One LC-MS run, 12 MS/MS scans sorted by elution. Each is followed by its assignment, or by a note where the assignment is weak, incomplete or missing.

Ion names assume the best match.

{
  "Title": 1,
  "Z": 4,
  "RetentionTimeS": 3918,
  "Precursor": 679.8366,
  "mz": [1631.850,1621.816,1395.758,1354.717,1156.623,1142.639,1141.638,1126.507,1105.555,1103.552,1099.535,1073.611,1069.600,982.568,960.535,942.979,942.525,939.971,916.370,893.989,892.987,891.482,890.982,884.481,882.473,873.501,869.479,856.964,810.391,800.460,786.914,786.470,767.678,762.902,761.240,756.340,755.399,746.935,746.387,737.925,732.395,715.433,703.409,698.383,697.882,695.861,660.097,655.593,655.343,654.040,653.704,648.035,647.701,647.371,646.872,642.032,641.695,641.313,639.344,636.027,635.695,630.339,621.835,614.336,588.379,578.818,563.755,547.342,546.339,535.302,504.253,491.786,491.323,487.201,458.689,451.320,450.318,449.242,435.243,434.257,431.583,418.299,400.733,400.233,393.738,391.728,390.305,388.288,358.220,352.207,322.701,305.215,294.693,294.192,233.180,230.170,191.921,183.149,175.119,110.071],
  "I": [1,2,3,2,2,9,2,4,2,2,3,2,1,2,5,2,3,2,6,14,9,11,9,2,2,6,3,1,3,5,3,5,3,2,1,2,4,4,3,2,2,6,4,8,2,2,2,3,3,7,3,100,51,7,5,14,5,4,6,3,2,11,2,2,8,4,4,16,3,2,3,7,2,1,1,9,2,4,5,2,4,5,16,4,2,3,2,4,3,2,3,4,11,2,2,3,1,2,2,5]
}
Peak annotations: 175.119: y1 +R; 504.253: y4 +SQN; 641.313: y5 +H; 756.340: y6 +D; 916.370: y7 +C(+57.02); 458.689: y7^2; 1126.507: y9 +PI; 563.755: y9^2; 434.257: b1 +(+304.21)-E; 547.342: b2 +L; 695.861: b6^2; 646.872: b6-98^2; 703.409: b7-98^2; 746.935: b8-98^2; 786.914: b8-18^2; 655.343: p-98^4; 110.071: imm. H; 305.215: tag ion; 647.371: b6-98^2 isotope; 655.593: p-98^4 isotope
Ranked matches:
1. (+304.21)-ELS(+79.97)K(+304.21)EDLSPIC(+57.02)DHSQNR | 0.85
Backbone bonds with an ion: 9 of 16
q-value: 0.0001
Measured neutral mass: 2715.317 Da
Residues the ladder does not order: S3-D6, L7-S8, P9-I10, S14-N16

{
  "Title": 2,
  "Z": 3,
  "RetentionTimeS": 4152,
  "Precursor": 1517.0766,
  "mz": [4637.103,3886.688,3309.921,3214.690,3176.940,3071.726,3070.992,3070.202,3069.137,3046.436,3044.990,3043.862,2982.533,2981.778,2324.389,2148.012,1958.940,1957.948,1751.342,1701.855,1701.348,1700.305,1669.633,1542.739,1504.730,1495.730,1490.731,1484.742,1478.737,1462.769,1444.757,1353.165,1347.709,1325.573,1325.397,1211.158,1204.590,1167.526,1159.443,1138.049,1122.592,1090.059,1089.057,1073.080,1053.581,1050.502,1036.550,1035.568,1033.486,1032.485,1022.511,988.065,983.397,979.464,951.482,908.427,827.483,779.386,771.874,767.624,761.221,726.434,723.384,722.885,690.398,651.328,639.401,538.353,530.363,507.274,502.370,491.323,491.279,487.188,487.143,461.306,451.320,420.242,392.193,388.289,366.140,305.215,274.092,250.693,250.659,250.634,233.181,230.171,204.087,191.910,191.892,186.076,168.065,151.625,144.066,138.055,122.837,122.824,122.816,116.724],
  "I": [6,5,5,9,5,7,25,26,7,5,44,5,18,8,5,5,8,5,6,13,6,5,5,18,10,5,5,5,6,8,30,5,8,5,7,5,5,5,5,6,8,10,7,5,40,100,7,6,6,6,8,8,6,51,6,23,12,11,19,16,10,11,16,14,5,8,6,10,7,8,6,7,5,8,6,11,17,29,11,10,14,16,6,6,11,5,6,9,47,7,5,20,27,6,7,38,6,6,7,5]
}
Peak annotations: 451.320: y1 +K(+304.21); 538.353: y2 +S; 639.401: y3 +T; 726.434: y4 +S; 827.483: y5 +T; 1053.581: y7 +PE; 1542.739: y11; 771.874: y11^2; 1036.550: y13^2 +PK(+304.21); 420.242: b1 +(+304.21)-D; 507.274: b2 +S; 651.328: b4 +SG; 779.386: b5 +Q; 908.427: b6 +E; 979.464: b7 +A; 1050.502: b8 +A; 1035.568: y7-18; 1122.592: y8-98; 1347.709: y10-98; 1444.757: y11-98; 722.885: y11-98^2; 1701.348: y27-98^2; 1032.485: b8-18; 1033.486: b8-17; 1022.511: a8; 690.398: internal-C(+57.02)PK(+304.21); 305.215: tag ion; 723.384: y11-98^2 isotope; 1701.855: y27-98^2 isotope
Ranked matches:
1. (+304.21)-DSSGQEAAPGPESPSSEDIATC(+57.02)PK(+304.21)PPQS(+79.97)PETSTSK(+304.21) | 0.99
Backbone bonds with an ion: 15 of 34
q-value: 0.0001
Measured neutral mass: 4548.208 Da
Residues the ladder does not order: S3-G4, P9-C22, P23-K24, P25-S28, P29-E30

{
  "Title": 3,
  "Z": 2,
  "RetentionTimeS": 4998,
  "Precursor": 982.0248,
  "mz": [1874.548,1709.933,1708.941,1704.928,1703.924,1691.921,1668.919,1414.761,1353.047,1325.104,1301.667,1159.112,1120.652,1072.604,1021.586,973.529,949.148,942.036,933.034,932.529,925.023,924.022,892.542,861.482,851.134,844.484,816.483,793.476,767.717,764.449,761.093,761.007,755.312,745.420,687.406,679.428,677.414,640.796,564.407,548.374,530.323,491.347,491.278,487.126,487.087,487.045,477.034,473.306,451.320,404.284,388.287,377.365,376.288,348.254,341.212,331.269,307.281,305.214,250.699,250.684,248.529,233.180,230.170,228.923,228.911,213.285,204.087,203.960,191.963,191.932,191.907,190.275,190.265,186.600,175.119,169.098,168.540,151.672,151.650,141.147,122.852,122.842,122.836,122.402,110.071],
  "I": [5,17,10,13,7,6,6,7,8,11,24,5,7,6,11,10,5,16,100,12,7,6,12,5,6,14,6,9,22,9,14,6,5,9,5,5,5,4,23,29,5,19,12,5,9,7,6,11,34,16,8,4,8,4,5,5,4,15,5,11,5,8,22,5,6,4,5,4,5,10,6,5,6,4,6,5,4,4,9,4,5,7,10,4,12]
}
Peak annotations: 451.320: y1 +K(+304.21); 564.407: y2 +I; 679.428: y3 +D; 793.476: y4 +N; 892.542: y5 +V; 1021.586: y6 +E; 1120.652: y7 +V; 404.284: b1 +(+304.21)-V; 473.306: b2-98; 530.323: b3-98; 745.420: b5-98; 844.484: b6-98; 1072.604: b8-98; 1301.667: b10-98; 1414.761: b11-98; 376.288: a1; 933.034: p-98^2; 305.214: tag ion
Ranked matches:
1. (+304.21)-VS(+79.97)GSQVEVNDIK(+304.21) | 0.90
2. (+304.21)-VSGS(+79.97)QVEVNDIK(+304.21) | 0.10
Backbone bonds with an ion: 8 of 11
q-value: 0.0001
Measured neutral mass: 1962.035 Da
Residues the ladder does not order: S2-Q5

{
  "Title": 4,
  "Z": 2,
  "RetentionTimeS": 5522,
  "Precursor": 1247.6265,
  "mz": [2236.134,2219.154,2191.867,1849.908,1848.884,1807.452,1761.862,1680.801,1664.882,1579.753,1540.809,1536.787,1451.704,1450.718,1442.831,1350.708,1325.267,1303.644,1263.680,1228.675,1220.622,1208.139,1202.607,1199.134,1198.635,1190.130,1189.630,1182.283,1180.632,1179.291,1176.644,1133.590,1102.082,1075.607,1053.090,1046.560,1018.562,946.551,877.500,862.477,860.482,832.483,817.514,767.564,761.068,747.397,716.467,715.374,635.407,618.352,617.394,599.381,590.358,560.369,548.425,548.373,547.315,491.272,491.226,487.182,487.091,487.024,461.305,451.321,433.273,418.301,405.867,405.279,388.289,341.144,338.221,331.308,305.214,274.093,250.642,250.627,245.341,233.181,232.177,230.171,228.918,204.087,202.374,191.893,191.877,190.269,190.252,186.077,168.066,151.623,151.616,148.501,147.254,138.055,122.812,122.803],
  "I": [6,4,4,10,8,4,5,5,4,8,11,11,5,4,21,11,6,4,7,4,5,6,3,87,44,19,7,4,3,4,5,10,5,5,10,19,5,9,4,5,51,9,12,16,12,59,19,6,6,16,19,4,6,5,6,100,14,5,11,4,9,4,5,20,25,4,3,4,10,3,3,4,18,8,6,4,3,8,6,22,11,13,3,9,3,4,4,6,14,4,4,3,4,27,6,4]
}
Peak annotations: 451.321: y1 +K(+304.21); 548.373: y2 +P; 715.374: y3 +S(+79.97); 433.273: b1 +(+304.21)-Q; 547.315: b2 +N; 618.352: b3 +A; 747.397: b4 +E; 860.482: b5 +I; 1046.560: b6 +W; 1133.590: b7 +S; 1220.622: b8 +S; 1450.718: b10 +TE; 1579.753: b11 +E; 1680.801: b12 +T; 617.394: y3-98; 716.467: y4-98; 817.514: y5-98; 946.551: y6-98; 1075.607: y7-98; 1176.644: y8-98; 1263.680: y9-98; 1350.708: y10-98; 1536.787: y11-98; 1202.607: b8-18; 1761.862: b13-18; 1848.884: b14-98; 405.279: a1; 590.358: a3; 832.483: a5; 1018.562: a6; 1198.635: p-98^2; 305.214: tag ion; 1199.134: p-98^2 isotope
Ranked matches:
1. (+304.21)-QNAEIWSSTEETVS(+79.97)PK(+304.21) | 0.99
Backbone bonds with an ion: 14 of 15
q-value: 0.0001
Measured neutral mass: 2493.238 Da
Residues the ladder does not order: T9-E10

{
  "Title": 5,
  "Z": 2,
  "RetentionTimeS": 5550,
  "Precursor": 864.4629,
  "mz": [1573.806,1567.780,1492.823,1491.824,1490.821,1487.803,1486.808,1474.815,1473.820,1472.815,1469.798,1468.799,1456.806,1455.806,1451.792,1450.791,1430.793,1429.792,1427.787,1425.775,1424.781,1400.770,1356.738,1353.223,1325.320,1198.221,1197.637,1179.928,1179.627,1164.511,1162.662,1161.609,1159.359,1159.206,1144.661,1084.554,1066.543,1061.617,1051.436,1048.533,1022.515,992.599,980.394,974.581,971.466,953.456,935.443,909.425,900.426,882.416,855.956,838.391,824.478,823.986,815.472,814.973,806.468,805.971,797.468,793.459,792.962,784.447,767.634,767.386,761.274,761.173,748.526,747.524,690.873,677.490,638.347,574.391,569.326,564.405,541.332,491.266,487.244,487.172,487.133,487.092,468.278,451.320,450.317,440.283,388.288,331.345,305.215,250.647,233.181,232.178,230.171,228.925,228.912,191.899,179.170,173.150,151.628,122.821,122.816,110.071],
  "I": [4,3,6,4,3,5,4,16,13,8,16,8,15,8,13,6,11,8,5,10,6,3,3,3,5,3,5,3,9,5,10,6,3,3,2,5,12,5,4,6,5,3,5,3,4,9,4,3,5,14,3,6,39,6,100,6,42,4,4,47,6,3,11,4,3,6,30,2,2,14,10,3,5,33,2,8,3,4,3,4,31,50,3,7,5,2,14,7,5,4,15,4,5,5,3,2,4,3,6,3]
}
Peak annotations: 451.320: y1 +K(+304.21); 564.405: y2 +L; 677.490: y3 +I; 748.526: y4 +A; 992.599: y6 +ED; 468.278: b1 +(+304.21)-Y; 569.326: b2 +T; 980.394: b5 +S(+79.97)ED; 1051.436: b6 +A; 1164.511: b7 +I; 974.581: y6-18; 1061.617: y7-98; 1162.662: y8-98; 638.347: b3-98; 767.386: b4-98; 882.416: b5-98; 953.456: b6-98; 1066.543: b7-98; 1179.627: b8-98; 440.283: a1; 541.332: a2; 815.472: p-98^2; 305.215: tag ion
Ranked matches:
1. (+304.21)-YTS(+79.97)EDAILK(+304.21) | 0.99
Backbone bonds with an ion: 7 of 8
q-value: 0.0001
Measured neutral mass: 1726.911 Da
Residues the ladder does not order: E4-D5

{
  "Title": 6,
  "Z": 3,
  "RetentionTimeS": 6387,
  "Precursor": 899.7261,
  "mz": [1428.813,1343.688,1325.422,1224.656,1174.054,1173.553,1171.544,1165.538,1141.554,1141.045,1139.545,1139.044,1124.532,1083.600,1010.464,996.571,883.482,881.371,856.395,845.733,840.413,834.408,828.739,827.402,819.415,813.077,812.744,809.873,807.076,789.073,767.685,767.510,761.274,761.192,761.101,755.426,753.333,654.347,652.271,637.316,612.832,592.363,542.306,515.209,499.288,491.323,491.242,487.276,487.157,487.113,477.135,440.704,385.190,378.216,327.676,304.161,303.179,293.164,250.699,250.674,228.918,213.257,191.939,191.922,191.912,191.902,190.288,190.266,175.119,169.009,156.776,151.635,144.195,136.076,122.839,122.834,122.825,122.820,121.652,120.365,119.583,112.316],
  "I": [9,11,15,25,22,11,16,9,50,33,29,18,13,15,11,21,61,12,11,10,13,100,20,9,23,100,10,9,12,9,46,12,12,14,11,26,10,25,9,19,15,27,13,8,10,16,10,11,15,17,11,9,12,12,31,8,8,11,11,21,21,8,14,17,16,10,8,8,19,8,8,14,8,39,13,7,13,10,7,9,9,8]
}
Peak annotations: 175.119: y1 +R; 303.179: y2 +Q; 592.363: b3 +(+304.21)-LSS; 755.426: b4 +Y; 883.482: b5 +Q; 996.571: b6 +I; 1083.600: b7 +S; 1343.688: b9 +ME; 293.164: y5-98^2; 136.076: imm. Y
Ranked matches:
1. (+304.21)-LSSYQISMEM(+15.99)LEDS(+79.97)S(+79.97)GRQR | 0.85
2. (+304.21)-LSSYQISM(+15.99)EMLEDS(+79.97)S(+79.97)GRQR | 0.10
Backbone bonds with an ion: 8 of 18
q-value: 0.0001
Measured neutral mass: 2696.156 Da
Residues the ladder does not order: L1-S3, M8-E9, M10-R17

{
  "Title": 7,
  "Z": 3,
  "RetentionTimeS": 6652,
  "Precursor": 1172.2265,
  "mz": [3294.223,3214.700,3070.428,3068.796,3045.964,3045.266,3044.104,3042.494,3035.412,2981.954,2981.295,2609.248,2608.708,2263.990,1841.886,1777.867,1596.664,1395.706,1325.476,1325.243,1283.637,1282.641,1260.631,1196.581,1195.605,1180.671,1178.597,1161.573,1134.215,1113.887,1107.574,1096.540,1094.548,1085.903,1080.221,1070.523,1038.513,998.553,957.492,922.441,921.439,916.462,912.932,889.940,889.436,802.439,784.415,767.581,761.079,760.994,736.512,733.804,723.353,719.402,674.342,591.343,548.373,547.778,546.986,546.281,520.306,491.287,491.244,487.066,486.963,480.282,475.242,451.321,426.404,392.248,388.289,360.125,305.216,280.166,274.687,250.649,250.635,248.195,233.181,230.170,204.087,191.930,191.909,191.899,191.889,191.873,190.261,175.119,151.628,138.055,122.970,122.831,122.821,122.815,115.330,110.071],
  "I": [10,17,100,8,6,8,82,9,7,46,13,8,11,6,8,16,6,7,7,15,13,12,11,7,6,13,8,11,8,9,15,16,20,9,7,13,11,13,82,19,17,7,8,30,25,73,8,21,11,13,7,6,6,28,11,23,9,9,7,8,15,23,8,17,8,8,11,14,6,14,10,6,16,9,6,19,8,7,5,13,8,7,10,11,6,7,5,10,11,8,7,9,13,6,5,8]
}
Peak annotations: 175.119: y1 +R; 475.242: y4 +GGW; 546.281: y5 +A; 674.342: y6 +Q; 957.492: y9 +PSV; 1094.548: y10 +H; 547.778: y10^2; 1195.605: y11 +T; 1282.641: y12 +S; 1395.706: y13 +L; 1841.886: y17; 921.439: y17^2; 392.248: b1 +(+304.21)-S; 520.306: b2 +Q; 591.343: b3 +A; 719.402: b4 +Q; 1096.540: b7 +T(+79.97)PV; 1777.867: y17-64; 889.436: y17-64^2; 912.932: y17-17^2; 802.439: b5-98; 998.553: b7-98; 360.125: internal-PDM(+15.99); 110.071: imm. H; 305.216: tag ion; 889.940: y17-64^2 isotope; 1283.637: y12 isotope
Ranked matches:
1. (+304.21)-SQAQT(+79.97)PVLS(+79.97)PSLPDM(+15.99)SLSTHPSVQAGGWR | 0.80
2. (+304.21)-SQAQT(+79.97)PVLSPS(+79.97)LPDM(+15.99)SLSTHPSVQAGGWR | 0.15
Measured neutral mass: 3513.658 Da

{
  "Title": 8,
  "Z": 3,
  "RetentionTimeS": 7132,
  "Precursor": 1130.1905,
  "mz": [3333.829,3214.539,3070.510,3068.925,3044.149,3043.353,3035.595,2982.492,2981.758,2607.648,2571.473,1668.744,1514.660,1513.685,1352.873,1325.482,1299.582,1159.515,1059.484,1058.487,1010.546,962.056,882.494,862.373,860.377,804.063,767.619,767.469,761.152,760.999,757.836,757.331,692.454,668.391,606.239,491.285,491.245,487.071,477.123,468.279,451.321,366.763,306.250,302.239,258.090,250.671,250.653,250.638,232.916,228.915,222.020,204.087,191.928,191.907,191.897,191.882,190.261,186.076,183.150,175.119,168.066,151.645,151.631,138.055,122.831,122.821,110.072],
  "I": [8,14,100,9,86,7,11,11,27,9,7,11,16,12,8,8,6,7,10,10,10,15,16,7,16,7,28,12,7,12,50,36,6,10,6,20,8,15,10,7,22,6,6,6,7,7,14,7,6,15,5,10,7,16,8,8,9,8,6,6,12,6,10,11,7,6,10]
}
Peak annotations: 175.119: y1 +R; 860.377: y7; 1058.487: y9 +PT; 1159.515: y10 +T; 1513.685: y13 +PPC(+57.02); 757.331: y13^2; 468.279: b1 +(+304.21)-Y; 668.391: b3 +SL; 767.469: b4 +V; 882.494: b5 +D; 1010.546: b6 +Q; 757.836: y13^2 isotope; 1059.484: y9 isotope
Ranked matches:
1. (+304.21)-YSLVDQTSGDQS(+79.97)PLPPC(+57.02)TPTPPC(+57.02)AEMR | 0.40
2. (+304.21)-YSLVDQTS(+79.97)GDQSPLPPC(+57.02)TPTPPC(+57.02)AEMR | 0.25
3. (+304.21)-YSLVDQT(+79.97)SGDQSPLPPC(+57.02)TPTPPC(+57.02)AEMR | 0.20
Measured neutral mass: 3387.550 Da

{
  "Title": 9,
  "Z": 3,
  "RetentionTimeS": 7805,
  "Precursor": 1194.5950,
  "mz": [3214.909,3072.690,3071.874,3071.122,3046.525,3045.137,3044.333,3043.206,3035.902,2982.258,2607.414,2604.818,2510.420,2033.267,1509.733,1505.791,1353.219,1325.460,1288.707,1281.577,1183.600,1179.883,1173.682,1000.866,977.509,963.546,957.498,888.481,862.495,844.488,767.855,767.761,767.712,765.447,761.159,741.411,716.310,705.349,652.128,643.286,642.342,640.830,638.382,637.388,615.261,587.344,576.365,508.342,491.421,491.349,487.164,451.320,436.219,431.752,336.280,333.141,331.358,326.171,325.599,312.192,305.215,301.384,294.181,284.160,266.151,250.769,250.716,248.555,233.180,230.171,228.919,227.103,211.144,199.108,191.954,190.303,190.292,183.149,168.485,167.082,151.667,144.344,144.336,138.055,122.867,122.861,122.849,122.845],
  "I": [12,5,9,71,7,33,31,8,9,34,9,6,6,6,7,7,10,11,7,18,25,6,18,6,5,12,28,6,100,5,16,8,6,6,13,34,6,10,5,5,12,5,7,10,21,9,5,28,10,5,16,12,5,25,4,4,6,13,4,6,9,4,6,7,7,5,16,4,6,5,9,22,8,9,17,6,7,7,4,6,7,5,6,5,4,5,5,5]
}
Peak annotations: 451.320: y1 +K(+304.21); 508.342: y2 +G; 637.388: y3 +E; 765.447: y4 +Q; 862.495: y5 +P; 431.752: y5^2; 963.546: y6 +T; 1173.682: y8 +PL; 587.344: y8^2; 1288.707: y9 +D; 642.342: b3 +(+304.21)-SSY; 741.411: b4 +V; 888.481: b5 +F; 1281.577: b8 +S(+79.97)PE; 844.488: y5-18; 957.498: b6-98; 1183.600: b8-98; 266.151: internal-PSV-18; 284.160: internal-PSV; 294.181: internal-PLT-18; 312.192: internal-PLT; 326.171: internal-PEV; 615.261: internal-PSVSED; 305.215: tag ion
Ranked matches:
1. (+304.21)-SSYVFS(+79.97)PEPEVSTPSVSEDPLTPQEGK(+304.21) | 0.99
Backbone bonds with an ion: 12 of 26
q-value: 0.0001
Measured neutral mass: 3580.763 Da
Residues the ladder does not order: S1-Y3, S6-E8, P9-E18, P20-L21

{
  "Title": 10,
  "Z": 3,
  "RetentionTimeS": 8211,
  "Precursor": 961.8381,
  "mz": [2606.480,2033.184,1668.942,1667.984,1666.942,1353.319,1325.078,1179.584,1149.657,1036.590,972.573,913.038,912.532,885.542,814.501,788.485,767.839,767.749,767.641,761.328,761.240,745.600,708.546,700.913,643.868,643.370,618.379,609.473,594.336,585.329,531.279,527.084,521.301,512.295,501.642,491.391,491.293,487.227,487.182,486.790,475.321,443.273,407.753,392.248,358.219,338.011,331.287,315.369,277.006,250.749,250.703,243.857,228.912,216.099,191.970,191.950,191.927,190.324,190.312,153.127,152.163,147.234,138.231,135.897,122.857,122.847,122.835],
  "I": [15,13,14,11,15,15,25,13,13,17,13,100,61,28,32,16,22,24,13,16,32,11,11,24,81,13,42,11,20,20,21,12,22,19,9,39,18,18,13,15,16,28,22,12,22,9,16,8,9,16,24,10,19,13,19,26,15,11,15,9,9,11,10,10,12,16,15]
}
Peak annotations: 618.379: b3 +(+304.21)-LAE; 814.501: b5 +PV; 885.542: b6 +A; 972.573: b7 +S
Ranked matches:
1. (+304.21)-LAEPVASSQVLIVAAAAPTSPDHS(+79.97)PA | 0.30
2. (+304.21)-LAEPVASSQVLIVAAAAPTS(+79.97)PDHSPA | 0.25
Measured neutral mass: 2882.492 Da

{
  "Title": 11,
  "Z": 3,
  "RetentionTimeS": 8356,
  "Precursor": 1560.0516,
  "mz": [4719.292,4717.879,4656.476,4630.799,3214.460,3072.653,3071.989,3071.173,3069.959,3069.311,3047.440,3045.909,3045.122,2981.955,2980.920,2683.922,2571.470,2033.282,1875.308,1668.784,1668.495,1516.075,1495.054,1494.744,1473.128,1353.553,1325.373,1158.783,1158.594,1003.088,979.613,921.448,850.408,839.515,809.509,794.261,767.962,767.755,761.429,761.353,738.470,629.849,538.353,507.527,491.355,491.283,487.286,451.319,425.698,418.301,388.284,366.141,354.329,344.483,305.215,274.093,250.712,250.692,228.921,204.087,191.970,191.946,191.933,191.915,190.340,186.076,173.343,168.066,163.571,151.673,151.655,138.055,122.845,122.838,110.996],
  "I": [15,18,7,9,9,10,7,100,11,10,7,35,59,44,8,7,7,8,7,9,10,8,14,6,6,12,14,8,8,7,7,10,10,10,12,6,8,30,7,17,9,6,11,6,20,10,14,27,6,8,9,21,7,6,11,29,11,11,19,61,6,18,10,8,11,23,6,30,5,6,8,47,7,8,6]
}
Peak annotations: 451.319: y1 +K(+304.21); 538.353: y2 +S; 738.470: y4 +SI; 809.509: y5 +A; 979.613: y7 +AV; 850.408: b5; 921.448: b6 +A; 3214.460: b23-98; 305.215: tag ion
Ranked matches:
1. (+304.21)-ETDEAAFEPDYNES(+79.97)DS(+79.97)ESNVSVK(+304.21)EEEAVASISK(+304.21) | 0.10
2. (+304.21)-ETDEAAFEPDYNESDS(+79.97)ES(+79.97)NVSVK(+304.21)EEEAVASISK(+304.21) | 0.10
3. (+304.21)-ETDEAAFEPDYNES(+79.97)DSES(+79.97)NVSVK(+304.21)EEEAVASISK(+304.21) | 0.10
4. (+304.21)-ETDEAAFEPDYNESDSES(+79.97)NVS(+79.97)VK(+304.21)EEEAVASISK(+304.21) | 0.10
Measured neutral mass: 4677.133 Da

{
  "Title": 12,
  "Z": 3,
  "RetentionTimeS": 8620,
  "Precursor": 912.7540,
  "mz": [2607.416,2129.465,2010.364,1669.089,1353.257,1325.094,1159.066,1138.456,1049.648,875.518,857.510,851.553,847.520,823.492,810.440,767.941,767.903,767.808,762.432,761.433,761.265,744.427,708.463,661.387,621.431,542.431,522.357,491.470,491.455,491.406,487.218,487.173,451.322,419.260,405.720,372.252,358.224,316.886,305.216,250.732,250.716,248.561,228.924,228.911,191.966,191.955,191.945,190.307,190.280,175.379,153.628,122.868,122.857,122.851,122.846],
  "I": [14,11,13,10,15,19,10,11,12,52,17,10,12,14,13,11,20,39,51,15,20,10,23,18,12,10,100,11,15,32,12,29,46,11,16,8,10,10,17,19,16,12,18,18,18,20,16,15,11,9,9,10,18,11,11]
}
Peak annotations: 451.322: y1 +K(+304.21); 522.357: y2 +A; 621.431: y3 +V; 708.463: y4 +S; 823.492: y5 +D; 419.260: b1 +(+304.21)-N; 661.387: b3 +LE; 762.432: b4 +T; 875.518: b5 +L; 744.427: b4-18; 857.510: b5-18; 847.520: a5; 305.216: tag ion
Ranked matches:
1. (+304.21)-NLETLPS(+79.97)FS(+79.97)SDEEDSVAK(+304.21) | 0.40
2. (+304.21)-NLETLPS(+79.97)FSS(+79.97)DEEDSVAK(+304.21) | 0.35
3. (+304.21)-NLETLPSFS(+79.97)S(+79.97)DEEDSVAK(+304.21) | 0.25
Measured neutral mass: 2735.240 Da

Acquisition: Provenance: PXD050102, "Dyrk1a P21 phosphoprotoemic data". The sample under study is from Mus musculus. Sample conditions: material: whole brain; time: postnatal day 21; extract: phosphopeptide immunoaffinity enrichment. Protein digestion was performed with trypsin. Fragmentation was carried out by HCD, with Orbitrap Fusion as the instrument.